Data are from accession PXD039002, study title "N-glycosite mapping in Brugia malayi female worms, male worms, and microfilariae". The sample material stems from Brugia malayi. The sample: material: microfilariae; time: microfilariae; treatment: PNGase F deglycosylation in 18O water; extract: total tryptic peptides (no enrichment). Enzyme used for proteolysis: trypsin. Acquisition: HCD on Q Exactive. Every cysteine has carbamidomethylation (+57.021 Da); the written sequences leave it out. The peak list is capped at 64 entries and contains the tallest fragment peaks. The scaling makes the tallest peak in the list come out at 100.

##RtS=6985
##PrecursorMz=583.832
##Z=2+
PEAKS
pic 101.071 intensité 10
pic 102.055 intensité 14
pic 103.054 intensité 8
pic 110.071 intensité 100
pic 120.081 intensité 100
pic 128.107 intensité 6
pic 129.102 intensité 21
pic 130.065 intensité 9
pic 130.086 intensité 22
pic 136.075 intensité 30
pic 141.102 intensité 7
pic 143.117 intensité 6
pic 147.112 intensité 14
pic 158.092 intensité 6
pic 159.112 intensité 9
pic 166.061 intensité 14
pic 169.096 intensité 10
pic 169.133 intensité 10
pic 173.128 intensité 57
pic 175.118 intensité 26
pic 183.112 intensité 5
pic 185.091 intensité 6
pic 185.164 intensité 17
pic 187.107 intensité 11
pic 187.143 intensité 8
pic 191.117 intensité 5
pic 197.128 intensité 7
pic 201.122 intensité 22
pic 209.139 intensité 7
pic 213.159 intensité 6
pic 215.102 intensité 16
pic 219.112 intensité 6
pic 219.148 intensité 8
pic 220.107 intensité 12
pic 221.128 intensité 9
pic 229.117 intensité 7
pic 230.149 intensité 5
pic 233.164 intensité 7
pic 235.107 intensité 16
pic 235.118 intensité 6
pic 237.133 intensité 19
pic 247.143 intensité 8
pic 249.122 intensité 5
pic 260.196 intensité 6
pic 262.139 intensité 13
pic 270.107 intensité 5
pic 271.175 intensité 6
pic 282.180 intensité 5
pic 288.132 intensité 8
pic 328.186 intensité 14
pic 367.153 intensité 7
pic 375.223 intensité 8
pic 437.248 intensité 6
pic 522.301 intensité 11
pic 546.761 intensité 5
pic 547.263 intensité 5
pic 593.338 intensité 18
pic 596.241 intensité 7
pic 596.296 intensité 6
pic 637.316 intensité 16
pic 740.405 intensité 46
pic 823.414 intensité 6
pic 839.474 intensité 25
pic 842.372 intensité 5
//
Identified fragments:
ion	m/z
y1 +R	175.12
y4 +SFI	522.30
y5 +A	593.34
y6 +F	740.41
y7 +V	839.47
b2 +VD	215.10
b3 +I	328.19
y1-NH3	158.09
y2-NH3	271.18
a2	187.11
Imm-F	120.08
Call: VDIVFASFIR
Estimated probability: 99%
Monoisotopic mass: 1165.6495 Da
Matched intensity: 30%
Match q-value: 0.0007
Source protein: Pyruvate kinase (Bma-pyk-1, A0A0K0JAY7)
Location: 262-271
Taxon: Brugia malayi
Neutral mass: 1165.649 Da